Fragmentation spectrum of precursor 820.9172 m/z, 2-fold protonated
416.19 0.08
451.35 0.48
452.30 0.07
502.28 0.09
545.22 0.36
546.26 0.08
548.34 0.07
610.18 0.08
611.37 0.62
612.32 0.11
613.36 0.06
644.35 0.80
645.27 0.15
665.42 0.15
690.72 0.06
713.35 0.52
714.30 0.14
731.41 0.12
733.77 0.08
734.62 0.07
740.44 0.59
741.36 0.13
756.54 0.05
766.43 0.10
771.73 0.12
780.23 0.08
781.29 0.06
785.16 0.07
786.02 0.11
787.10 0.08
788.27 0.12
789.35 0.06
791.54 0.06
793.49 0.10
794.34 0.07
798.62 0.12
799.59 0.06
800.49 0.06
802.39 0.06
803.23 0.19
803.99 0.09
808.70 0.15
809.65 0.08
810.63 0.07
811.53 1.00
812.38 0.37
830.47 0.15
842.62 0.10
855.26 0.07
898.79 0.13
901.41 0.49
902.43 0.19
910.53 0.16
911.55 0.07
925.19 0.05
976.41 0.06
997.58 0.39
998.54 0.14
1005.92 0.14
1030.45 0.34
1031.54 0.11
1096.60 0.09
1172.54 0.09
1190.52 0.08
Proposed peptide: (+42.01)-MEIEVSVAEC(+57.02)K(+304.21) (high)
Modifications: acetylation on the N-terminus, carbamidomethylation on C10 and a TMTpro tag on K11
Molecular formula: C63[13C]7H118N14[15N]2O24S2
Mass error: +4.7 ppm
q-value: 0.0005
Organism: Homo sapiens
Precursor neutral mass: 1639.820 Da
Interpreted peaks:
| m/z | ion |
|---|---|
| 451.35 | y1 |
| 611.37 | y2 |
| 740.44 | y3 |
| 811.53 | y4 |
| 910.53 | y5 |
| 997.58 | y6 |
| 1096.60 | y7 |
| 416.19 | b3 |
| 545.22 | b4 |
| 644.35 | b5 |
| 731.41 | b6 |
| 830.47 | b7 |
| 901.41 | b8 |
| 1030.45 | b9 |
| 1190.52 | b10 |
| 793.49 | y4-H2O |
| 713.35 | b6-H2O |
| 1172.54 | b10-H2O |
| 802.39 | a7 |
| 452.30 | y1 M+1 |
| 546.26 | b4 M+1 |
| 612.32 | y2 M+1 |
| 645.27 | b5 M+1 |
| 714.30 | b6-H2O M+1 |
| 741.36 | y3 M+1 |
| 812.38 | y4 M+1 |
| 902.43 | b8 M+1 |
| 911.55 | y5 M+1 |
| 998.54 | y6 M+1 |
| 1031.54 | b9 M+1 |

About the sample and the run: The sample was prepared from Homo sapiens. Sample details: strain: HEK293A; material: cells; extract: streptavidin pulldown of biotinylated proteins; multiplexed conditions: Galphaq(Q209L)-TurboID, Galphaq(wild type)-TurboID, TurboID-CaaX control. Digested with trypsin. Mass spectrometer: Orbitrap Fusion. Fragmentation method: CID. MS2 resolution: low (0.5 m/z tolerance).